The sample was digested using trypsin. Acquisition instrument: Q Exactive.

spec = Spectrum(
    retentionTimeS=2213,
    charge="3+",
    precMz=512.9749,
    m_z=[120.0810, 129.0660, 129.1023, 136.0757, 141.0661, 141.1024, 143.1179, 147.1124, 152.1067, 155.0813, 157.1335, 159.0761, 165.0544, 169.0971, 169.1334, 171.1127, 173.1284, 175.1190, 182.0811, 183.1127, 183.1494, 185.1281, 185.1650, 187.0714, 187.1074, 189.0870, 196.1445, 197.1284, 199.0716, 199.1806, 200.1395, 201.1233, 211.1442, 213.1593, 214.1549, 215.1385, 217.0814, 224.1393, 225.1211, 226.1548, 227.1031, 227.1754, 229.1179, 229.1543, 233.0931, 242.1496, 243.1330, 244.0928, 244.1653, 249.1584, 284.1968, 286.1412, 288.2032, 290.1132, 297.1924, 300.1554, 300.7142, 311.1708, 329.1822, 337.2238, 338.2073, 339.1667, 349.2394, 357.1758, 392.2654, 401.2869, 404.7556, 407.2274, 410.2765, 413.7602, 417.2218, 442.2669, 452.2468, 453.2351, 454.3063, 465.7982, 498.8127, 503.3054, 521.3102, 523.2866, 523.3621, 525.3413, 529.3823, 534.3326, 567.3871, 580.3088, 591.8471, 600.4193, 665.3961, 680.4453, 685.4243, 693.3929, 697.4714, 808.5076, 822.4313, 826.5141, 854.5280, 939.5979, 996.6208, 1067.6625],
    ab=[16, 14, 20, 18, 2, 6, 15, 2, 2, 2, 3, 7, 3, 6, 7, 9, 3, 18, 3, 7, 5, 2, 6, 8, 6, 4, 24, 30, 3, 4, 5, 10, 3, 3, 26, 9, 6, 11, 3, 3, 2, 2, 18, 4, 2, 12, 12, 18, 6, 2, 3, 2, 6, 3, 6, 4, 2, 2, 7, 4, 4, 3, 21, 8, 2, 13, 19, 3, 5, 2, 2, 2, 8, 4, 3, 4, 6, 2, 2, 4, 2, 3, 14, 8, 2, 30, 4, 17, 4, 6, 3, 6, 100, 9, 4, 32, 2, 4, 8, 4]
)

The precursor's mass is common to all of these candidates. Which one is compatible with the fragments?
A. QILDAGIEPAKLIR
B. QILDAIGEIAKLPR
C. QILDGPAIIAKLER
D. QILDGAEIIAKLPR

The answer is QILDAGIEPAKLIR, option A.

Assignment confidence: 99%
Labelled peaks: 129.0660 is int(AG), 141.1024 is int(PA-CO), 143.1179 is int(GI-CO), 159.0761 is int(DA-CO), 169.0971 is int(PA), 171.1127 is int(GI), 175.1190 is y1, 187.0714 is int(DA), 199.1806 is int(IL-CO), 200.1395 is int(AK), 201.1233 is int(LD-CO), 214.1549 is a2, 215.1385 is int(IE-CO), 224.1393 is b2-H2O, 225.1211 is b2-NH3, 227.1031 is int(EP), 227.1754 is int(IL), 229.1179 is int(LD), 242.1496 is b2, 243.1330 is int(IE), 244.0928 is int(DAG), 288.2032 is y2, 297.1924 is int(PAK), 300.1554 is int(LDA), 300.7142 is y5++, 337.2238 is b3-H2O, 338.2073 is b3-NH3, 349.2394 is y6++, 357.1758 is int(LDAG), 401.2869 is y3, 404.7556 is y7-H2O++, 410.2765 is int(PAKL), 413.7602 is y7++, 452.2468 is b4-H2O, 453.2351 is b4-NH3, 498.8127 is y9++, 523.2866 is b5-H2O, 523.3621 is int(PAKLI), 529.3823 is y4, 534.3326 is y10++, 580.3088 is b6-H2O, 591.8471 is y11++, 600.4193 is y5, 680.4453 is y6-NH3, 693.3929 is b7-H2O, 697.4714 is y6, 808.5076 is y7-H2O, 822.4313 is b8-H2O, 826.5141 is y7, 939.5979 is y8, 996.6208 is y9, 1067.6625 is y10